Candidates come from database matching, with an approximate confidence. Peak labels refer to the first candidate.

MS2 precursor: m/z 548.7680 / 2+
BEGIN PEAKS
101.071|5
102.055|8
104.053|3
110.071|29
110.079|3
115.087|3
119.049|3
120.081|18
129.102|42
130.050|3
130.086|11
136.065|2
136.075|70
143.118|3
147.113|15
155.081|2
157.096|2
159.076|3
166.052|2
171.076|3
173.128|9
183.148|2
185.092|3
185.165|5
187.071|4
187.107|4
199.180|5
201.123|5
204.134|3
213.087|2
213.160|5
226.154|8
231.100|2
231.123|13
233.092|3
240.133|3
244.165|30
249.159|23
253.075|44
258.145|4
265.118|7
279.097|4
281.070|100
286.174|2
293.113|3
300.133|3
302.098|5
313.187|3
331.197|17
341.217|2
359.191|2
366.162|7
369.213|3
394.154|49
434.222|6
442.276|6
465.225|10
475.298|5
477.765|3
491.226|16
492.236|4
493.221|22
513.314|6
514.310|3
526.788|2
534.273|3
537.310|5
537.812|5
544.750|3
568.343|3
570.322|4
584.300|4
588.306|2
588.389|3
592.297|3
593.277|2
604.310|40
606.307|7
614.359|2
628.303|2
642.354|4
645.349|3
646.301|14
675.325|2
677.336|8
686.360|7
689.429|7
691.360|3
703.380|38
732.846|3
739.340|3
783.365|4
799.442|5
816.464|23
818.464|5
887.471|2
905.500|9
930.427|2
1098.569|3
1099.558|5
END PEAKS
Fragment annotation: y1 +K (147.113), y2 +P (244.165), y3 +S (331.197), y4 +C[Carbamidomethyl] (491.226), y5 +L (604.310), y6 +V (703.380), y7 +L (816.464), b2 +C[Pyro-carbamidomethyl]H (281.070), b3 +L (394.154), b4 +V (493.221), b5 +L (606.307), y1-H2O (129.102), y1-NH3 (130.086), y2-H2O (226.154), y3-H2O (313.187), y7-NH3 (799.442), a2 (253.075), a3 (366.162), a4 (465.225), internal SP-CO (157.096), internal SP (185.092), internal LV-CO (185.165), internal LV (213.160), immonium H (110.071)
Proposed sequence: C[Pyro-carbamidomethyl]HLVLC[Carbamidomethyl]SPK - 0.75
Measured neutral mass: 1095.521 Da

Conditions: The sample was prepared from Homo sapiens. Experimental condition: material: brain; extract: sarkosyl-insoluble fraction; method: label-free LC-MS/MS, Q Exactive Plus. The enzyme used for digestion was trypsin. Fragmentation was done with HCD.